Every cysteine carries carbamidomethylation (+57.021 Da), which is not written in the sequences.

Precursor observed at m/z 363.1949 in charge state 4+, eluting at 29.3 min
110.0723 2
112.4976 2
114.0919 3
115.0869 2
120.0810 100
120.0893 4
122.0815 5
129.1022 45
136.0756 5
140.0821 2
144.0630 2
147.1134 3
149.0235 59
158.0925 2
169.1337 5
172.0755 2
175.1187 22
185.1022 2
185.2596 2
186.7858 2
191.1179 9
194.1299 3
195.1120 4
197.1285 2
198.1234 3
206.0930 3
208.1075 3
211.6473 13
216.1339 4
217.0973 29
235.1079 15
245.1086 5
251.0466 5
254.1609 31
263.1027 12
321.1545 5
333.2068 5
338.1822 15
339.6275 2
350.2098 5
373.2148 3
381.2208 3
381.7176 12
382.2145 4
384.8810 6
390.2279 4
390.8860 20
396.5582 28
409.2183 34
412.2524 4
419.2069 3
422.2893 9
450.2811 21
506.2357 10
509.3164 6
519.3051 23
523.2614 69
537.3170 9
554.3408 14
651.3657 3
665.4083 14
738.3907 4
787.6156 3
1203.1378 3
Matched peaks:
  120.0810 immonium F
  136.0756 immonium Y
  158.0925 y1-NH3
  169.1337 internal PV-CO
  175.1187 y1
  197.1285 internal PV
  198.1234 internal SK-H2O
  216.1339 internal SK
  235.1079 a2
  254.1609 internal PR
  263.1027 b2
  321.1545 y2-NH3
  338.1822 y2
  396.5582 y10 3+
  409.2183 y3
  412.2524 internal PVSK
  450.2811 internal PRPV
  506.2357 y4-NH3
  523.2614 y4
  537.3170 internal PRPVS
  665.4083 internal PRPVSK
  738.3907 y6
Call: FDPRPVSKNAYR
Certainty: 0.99
PTMs: none; Formula: C65H100N20O18; Monoisotopic mass: 1448.7524 Da; Precursor error: -1.3 ppm; Matched intensity: 55%; Organism: Homo sapiens; Order not fixed by the main ion series: F1-D2, P3-V6, S7-K8

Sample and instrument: The biological source of the sample is Homo sapiens. Cleavage enzyme: trypsin. Method used for fragmentation: HCD.